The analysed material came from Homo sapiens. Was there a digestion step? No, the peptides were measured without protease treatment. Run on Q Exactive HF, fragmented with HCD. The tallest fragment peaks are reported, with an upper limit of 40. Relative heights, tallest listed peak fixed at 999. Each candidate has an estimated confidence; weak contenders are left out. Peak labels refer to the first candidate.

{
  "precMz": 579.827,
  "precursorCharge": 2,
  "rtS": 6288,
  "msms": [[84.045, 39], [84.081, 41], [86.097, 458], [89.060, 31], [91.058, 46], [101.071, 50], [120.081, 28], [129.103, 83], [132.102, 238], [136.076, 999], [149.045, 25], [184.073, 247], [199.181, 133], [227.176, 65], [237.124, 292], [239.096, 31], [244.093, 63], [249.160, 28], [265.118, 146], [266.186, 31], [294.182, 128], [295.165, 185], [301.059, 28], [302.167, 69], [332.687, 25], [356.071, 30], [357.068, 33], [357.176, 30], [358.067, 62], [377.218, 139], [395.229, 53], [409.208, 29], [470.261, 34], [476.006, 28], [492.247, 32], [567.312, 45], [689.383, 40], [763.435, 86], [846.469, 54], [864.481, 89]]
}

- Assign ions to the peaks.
  y1: 132.102
y2: 295.165
y6: 689.383
b2: 227.176
b4: 470.261
b5: 567.312
b7: 763.435
b8: 864.481
b8-18: 846.469
a2: 199.181
internal-TY-28: 237.124
internal-QD: 244.093
internal-TY: 265.118
internal-PPV: 294.182
internal-LQD: 357.176
internal-PPVT: 395.229
internal-DPPV: 409.208
Q-17 immonium: 84.045
L/I immonium: 86.097
Q immonium: 101.071
Y immonium: 136.076

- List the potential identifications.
  LLQDPPVTYI
Probability: 0.99

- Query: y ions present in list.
  y1, y2 and y6.

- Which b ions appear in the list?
  b2, b4, b5, b7 and b8.

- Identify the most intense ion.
  The signal at m/z 136.076 corresponds to Y immonium, namely the immonium ion of tyrosine.